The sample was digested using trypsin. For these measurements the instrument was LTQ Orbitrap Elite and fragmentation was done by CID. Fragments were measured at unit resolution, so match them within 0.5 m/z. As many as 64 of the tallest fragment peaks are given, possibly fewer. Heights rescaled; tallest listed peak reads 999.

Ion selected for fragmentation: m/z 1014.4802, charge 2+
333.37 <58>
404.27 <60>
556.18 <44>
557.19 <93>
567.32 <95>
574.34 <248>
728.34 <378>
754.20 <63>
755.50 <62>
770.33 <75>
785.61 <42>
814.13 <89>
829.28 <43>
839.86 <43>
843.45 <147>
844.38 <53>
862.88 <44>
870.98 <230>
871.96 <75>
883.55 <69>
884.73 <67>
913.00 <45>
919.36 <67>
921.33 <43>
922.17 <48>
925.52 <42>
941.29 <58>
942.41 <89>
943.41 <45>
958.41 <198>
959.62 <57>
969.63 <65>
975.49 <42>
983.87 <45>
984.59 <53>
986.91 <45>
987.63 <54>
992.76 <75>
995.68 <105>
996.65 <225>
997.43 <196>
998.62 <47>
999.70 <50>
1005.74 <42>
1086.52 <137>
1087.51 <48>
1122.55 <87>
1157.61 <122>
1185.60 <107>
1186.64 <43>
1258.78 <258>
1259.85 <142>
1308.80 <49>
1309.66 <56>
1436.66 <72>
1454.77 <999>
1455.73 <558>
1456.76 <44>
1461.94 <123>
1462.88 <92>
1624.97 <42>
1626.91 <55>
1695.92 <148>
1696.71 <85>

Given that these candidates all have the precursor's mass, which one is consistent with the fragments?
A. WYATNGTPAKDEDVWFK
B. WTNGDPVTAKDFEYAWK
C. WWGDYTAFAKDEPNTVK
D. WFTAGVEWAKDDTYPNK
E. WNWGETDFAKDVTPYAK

(B)
Matched b and y ions per candidate: 4 for A, 23 for B, 3 for C, 4 for D and 3 for E.

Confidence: high, 99%
Interpreted peaks:
333.37: y2
404.27: y3
556.18: b5-H2O
557.19: b5-NH3
567.32: y4
574.34: b5
728.34: y12²⁺
770.33: b7
785.61: y13²⁺
814.13: y14²⁺
843.45: y6
844.38: y6+i
870.98: y15²⁺
925.52: b9-NH3
942.41: b9
943.41: b9+i
958.41: y7
1005.74: prec-H2O²⁺
1086.52: y8
1087.51: y8+i
1157.61: y9
1185.60: b11
1186.64: b11+i
1258.78: y10
1259.85: y10+i
1436.66: y12-H2O
1454.77: y12
1455.73: y12+i
1461.94: b13
1462.88: b13+i
1624.97: b14
1626.91: y14
1695.92: b15